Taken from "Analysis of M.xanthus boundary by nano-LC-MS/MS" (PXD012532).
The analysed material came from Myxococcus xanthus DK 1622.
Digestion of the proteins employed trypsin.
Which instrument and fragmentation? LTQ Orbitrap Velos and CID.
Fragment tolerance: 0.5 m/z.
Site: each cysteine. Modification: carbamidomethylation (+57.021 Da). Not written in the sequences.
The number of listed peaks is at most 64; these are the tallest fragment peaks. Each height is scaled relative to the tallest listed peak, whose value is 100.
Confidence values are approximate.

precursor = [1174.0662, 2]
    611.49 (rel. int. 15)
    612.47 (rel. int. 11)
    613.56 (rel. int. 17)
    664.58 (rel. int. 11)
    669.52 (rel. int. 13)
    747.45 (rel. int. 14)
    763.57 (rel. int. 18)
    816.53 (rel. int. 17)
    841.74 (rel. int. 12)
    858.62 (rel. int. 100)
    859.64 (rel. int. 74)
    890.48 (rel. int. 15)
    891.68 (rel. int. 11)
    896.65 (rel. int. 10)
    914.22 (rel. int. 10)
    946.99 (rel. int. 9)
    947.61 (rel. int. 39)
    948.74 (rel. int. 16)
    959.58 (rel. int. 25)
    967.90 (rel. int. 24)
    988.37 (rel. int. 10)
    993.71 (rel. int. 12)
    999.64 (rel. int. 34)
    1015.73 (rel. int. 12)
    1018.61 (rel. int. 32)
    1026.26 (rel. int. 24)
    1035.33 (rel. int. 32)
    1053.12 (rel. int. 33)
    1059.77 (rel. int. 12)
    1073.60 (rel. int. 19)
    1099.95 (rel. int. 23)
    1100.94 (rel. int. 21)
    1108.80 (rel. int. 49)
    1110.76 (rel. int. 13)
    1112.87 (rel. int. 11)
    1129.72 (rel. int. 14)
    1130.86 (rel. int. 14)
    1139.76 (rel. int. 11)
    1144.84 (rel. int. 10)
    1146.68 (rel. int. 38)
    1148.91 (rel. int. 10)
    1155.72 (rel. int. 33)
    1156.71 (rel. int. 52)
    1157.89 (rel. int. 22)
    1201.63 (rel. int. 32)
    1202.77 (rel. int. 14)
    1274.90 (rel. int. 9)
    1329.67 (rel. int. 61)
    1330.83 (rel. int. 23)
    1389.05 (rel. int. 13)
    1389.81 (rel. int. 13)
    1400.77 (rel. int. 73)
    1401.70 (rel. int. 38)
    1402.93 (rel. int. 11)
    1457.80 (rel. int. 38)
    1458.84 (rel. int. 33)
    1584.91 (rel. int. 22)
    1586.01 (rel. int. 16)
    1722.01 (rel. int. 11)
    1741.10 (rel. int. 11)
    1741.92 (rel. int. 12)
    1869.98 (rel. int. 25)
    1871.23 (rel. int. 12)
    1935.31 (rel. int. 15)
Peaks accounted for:
- 890.48: y7
- 947.61: y8 +G
- 1018.61: y9 +A
- 1146.68: y11 +GA
- 1584.91: y15
- 1722.01: y16 +H
- 1053.12: y20^2+
- 763.57: b7
- 959.58: b9 +PV
- 1073.60: b10 +N
- 1201.63: b11 +Q
- 1329.67: b13 +GA
- 1400.77: b14 +A
- 1457.80: b15 +G
- 1869.98: b18 +PWE
- 999.64: b19^2+ +Q
- 1035.33: b20^2+ +A
- 1015.73: y19-H2O^2+
- 1108.80: b21^2+ or y21-H2O^2+
- 948.74: y8 M+1
- 1202.77: b11 M+1
- 1330.83: b13 M+1
- 1401.70: b14 M+1
- 1458.84: b15 M+1
- 1586.01: y15 M+1
ID: IEGNPDHPVNQGAAGPWEQAFL, secure, 99%
Modifications: none
Molecular formula: C105H151N29O33
Calculated monoisotopic mass: 2346.1029 Da
Error: +6.4 ppm
Matched intensity: 50%
Bond coverage: 12 of 21
Precursor neutral mass: 2346.118 Da
Specificity: one end was not made by the enzyme